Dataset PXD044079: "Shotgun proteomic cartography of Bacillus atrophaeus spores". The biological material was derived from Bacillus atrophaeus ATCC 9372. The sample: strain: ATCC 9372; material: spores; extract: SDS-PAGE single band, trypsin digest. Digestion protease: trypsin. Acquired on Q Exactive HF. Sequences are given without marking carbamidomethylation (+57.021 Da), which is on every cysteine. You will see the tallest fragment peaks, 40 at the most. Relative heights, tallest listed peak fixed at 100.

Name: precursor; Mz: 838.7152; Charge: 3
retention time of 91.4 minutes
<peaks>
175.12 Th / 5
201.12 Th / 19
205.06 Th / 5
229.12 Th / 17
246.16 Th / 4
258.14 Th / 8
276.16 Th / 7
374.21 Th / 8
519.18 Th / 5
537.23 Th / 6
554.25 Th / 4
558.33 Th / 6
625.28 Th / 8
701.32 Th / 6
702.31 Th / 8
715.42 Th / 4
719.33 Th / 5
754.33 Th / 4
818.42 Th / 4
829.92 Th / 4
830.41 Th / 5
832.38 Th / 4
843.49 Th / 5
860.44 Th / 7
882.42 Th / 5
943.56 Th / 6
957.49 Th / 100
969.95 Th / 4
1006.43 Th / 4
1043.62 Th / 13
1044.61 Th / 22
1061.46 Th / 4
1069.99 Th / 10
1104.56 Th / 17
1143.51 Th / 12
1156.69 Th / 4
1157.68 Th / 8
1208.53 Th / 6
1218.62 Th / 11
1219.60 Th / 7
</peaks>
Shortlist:
* VEFSNFEFNKQFDKESFDEK (confidence 90%)
Theoretical neutral mass: 2513.1387 Da; Intensity explained: 24%; Backbone bonds with an ion: 6 of 19; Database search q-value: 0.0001; Protein's organism: Bacillus atrophaeus; Measured neutral mass: 2513.124 Da
Assigned peaks: 201.12 (a2), 229.12 (b2), 1143.51 (y18^2), 1069.99 (y17^2), 258.14 (y2-18), 625.28 (y5), 276.16 (y2), 882.42 (y7), 754.33 (y6), 1061.46 (y17-17^2)
Likely co-fragmented peptide: LGEGTNFPGNMALGAAR [z=2] - 175.12 (y1), 246.16 (y2), 374.21 (y4), 558.33 (y6), 719.33 (b7), 860.44 (y9), 957.49 (y10), 1104.56 (y11)